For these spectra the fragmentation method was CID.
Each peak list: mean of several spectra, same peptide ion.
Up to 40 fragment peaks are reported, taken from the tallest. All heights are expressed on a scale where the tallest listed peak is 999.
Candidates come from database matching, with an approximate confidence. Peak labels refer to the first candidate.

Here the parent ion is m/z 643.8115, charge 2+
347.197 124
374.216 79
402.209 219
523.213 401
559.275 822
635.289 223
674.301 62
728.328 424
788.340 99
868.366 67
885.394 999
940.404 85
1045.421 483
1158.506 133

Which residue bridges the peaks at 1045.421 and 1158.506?
The residue mass of leucine or isoleucine (L/I) is 113.084, which matches the gap of 113.085.

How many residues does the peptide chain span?
It has 11 residues.

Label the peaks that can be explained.
347.197: y3 +ATR; 559.275: y5 +PD; 674.301: y6 +D; 788.340: y7 +N; 885.394: y8 +P; 1045.421: y9 +C(+57.02); 523.213: y9++; 1158.506: y10 +I; 402.209: b3 +KIC(+57.02); 728.328: b6 +PND; 940.404: b8 +PD; 868.366: y8-NH3; 374.216: a3; 635.289: precursor-NH3++

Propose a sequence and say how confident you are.
KIC(+57.02)PNDPDATR
Match probability: 99%